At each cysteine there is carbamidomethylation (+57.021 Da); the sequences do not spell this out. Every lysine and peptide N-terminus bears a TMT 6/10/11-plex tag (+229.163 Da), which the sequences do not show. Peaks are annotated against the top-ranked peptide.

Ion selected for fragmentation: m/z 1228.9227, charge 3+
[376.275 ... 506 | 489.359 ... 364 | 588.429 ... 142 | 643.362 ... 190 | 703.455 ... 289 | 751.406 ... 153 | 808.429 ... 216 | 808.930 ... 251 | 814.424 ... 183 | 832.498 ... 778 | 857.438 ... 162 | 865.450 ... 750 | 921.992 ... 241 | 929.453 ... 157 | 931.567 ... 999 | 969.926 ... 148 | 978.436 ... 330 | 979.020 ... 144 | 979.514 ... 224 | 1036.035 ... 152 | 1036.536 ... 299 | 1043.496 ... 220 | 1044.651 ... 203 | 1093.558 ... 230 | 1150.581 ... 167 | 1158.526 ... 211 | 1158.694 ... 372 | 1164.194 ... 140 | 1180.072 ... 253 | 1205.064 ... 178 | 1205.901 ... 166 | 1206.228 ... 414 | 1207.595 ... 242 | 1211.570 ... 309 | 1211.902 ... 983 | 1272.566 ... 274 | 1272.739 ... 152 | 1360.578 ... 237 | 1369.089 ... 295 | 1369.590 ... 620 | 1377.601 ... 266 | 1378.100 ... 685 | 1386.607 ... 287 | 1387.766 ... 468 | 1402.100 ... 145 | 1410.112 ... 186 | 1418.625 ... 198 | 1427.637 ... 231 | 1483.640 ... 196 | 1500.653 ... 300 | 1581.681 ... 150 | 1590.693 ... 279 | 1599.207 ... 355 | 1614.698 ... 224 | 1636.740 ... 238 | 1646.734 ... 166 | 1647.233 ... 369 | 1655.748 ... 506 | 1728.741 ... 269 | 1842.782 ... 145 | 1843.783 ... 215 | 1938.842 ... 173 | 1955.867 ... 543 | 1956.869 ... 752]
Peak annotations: [(376.275, "y1"), (489.359, "y2"), (588.429, "y3"), (643.362, "b4"), (703.455, "y4"), (751.406, "y11++"), (808.429, "y12++"), (808.930, "y12++ 13C"), (814.424, "b6"), (832.498, "y5"), (865.450, "y13++"), (921.992, "y14++"), (929.453, "b7"), (931.567, "y6"), (979.020, "y15++"), (979.514, "y15++ 13C"), (1036.035, "y16++"), (1036.536, "y16++ 13C"), (1043.496, "b8"), (1044.651, "y7"), (1158.526, "b9"), (1158.694, "y8"), (1272.566, "b10"), (1272.739, "y9"), (1369.590, "b11-NH3"), (1386.607, "b11"), (1387.766, "y10"), (1500.653, "b12"), (1614.698, "b13"), (1728.741, "b14"), (1842.782, "b15"), (1843.783, "b15 13C"), (1938.842, "b16-NH3"), (1955.867, "b16"), (1956.869, "b16 13C")]
What it could be:
#1 AINDGNDNDNNNNNNINNNN[Deamidated]NNIVEDVLK | likely, 65%
#2 AINDGNDNDNNNNNNINNNNN[Deamidated]NIVEDVLK | unlikely, 15%
#3 AINDGNDNDNNNNNNINN[Deamidated]NNNNIVEDVLK | unlikely, 5%
#4 AINDGNDNDNNNNNNINNN[Deamidated]NNNIVEDVLK | unlikely, 5%
Protein: 26S proteasome regulatory subunit RPN2, putative (PF3D7_1466300, Q8IKH3)
Taxon: Plasmodium falciparum

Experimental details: Sample source (organism): Plasmodium falciparum 3D7. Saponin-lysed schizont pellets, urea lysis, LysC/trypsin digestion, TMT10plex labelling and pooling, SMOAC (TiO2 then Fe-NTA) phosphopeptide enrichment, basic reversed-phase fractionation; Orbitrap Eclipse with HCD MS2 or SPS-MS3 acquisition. Sample conditions: strain: 3D7 DiCre PP7-HA:loxP; material: schizonts (saponin-lysed parasite pellet); medium: RPMI 1640 with Albumax II in human erythrocytes; extract: SMOAC phosphopeptide enrichment, basic reversed-phase fractionation; tmt channels: vehicle (DMSO) vs rapamycin-induced PP7 disruption, 5 each; fraction: fraction 4. Proteins were digested with trypsin. Fragmentation by CID; spectra measured on Orbitrap Eclipse.